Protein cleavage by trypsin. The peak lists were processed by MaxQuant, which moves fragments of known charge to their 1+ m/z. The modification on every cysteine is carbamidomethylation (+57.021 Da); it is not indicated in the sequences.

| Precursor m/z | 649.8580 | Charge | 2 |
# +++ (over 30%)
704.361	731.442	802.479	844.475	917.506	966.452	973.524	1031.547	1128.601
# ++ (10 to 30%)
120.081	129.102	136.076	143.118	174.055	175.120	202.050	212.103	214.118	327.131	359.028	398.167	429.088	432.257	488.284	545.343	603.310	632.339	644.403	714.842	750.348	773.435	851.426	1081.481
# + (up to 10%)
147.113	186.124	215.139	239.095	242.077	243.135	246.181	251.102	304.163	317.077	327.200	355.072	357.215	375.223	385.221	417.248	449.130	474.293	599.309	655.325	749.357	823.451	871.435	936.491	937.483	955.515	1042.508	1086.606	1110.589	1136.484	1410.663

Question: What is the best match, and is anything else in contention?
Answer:
1) GLPNDASVISGLR, near certain, 99%

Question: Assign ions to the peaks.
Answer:
175.120: y(1)
432.257: y(4)
545.343: y(5)
731.442: y(7)
802.479: y(8)
917.506: y(9)
1031.547: y(10)
1128.601: y(11)
357.215: y(7)-H2O^2
1110.589: y(11)-H2O
143.118: a(2)
327.131: int. PND
398.167: int. PNDA